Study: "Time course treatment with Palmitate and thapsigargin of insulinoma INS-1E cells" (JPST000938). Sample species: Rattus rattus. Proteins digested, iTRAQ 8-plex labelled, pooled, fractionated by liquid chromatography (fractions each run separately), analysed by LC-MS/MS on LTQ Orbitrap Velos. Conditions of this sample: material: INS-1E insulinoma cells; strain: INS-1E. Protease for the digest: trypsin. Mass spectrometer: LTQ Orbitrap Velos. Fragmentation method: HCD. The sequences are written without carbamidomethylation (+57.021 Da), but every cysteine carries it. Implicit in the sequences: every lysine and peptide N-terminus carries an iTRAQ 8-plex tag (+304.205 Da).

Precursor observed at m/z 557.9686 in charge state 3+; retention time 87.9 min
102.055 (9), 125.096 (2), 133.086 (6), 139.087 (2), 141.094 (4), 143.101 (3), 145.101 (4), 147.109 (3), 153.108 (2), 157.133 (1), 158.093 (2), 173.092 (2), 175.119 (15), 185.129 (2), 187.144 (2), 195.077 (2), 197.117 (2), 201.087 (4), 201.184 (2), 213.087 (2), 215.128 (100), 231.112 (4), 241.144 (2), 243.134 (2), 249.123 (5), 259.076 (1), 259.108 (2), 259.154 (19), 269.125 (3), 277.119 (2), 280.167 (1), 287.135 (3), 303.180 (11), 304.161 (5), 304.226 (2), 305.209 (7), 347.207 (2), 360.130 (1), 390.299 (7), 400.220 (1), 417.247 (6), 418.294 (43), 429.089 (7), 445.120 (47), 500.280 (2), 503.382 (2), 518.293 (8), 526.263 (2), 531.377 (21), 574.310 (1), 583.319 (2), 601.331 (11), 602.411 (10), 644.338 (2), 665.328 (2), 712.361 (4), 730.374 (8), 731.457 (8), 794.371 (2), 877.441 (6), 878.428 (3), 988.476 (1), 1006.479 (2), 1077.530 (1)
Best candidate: ILAEFEM(+15.99)TLER [very strong]
PTMs: oxidation on M7
Chemical formula: C67[13C]7H122N17[15N]O23S
Error: -1.0 ppm
Explained intensity: 40%
Cleavages seen: 10 of 10
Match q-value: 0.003
Precursor neutral mass: 1670.884 Da
Residues the ladder does not order: none
Annotation: 102.055 = Imm-E | 158.093 = y1-NH3 | 175.119 = y1 | 287.135 = y2-NH3 | 304.161 = y2 | 305.209 = whole tag | 390.299 = a1 | 400.220 = y3-NH3 | 417.247 = y3 | 418.294 = b1 | 500.280 = y4-H2O | 503.382 = a2 | 518.293 = y4 | 531.377 = b2 | 601.331 = y5-CH4SO | 602.411 = b3 | 665.328 = y5 | 730.374 = y6-CH4SO | 731.457 = b4 | 794.371 = y6 | 877.441 = y7-CH4SO | 1006.479 = y8-CH4SO | 1077.530 = y9-CH4SO